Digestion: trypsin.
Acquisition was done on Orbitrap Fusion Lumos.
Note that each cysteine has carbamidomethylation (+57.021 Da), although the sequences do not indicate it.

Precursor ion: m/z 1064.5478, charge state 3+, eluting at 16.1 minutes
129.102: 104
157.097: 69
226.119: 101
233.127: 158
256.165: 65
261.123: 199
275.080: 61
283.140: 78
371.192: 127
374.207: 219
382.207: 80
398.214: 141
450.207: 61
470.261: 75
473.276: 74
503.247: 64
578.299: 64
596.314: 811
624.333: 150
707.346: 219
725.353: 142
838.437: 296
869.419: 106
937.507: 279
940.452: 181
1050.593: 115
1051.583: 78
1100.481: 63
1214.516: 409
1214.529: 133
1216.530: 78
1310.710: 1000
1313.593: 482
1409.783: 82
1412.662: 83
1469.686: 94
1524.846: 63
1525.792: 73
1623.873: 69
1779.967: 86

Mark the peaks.
398.21 y3 +HNK | 596.31 y5 +PT | 725.35 y6 +E | 838.44 y7 +L | 937.51 y8 +V | 1050.59 y9 +L | 1310.71 y11 +PY | 1409.78 y12 +V | 1623.87 y14 +VD | 1779.97 y16 +GV | 157.10 b2 +VG | 382.21 b4 +PQ | 624.33 b6 +LE | 869.42 b9 +GGM | 940.45 b10 +A | 1100.48 b11 +C | 1214.53 b13 +GG | 1313.59 b14 +V | 1412.66 b15 +V | 1469.69 b16 +G | 578.30 y5-H2O | 707.35 y6-H2O | 129.10 a2 | 226.12 int PQ | 233.13 int PY-CO | 256.17 int GVV | 261.12 int PY | 275.08 int CGG | 283.14 int GPQ | 371.19 int QLE | 374.21 int PYL | 450.21 int PTHN | 473.28 int VPYL

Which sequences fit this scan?
1) VGPQLEGGMACGGVVGVVDVPYLVLEPTHNK [0.99]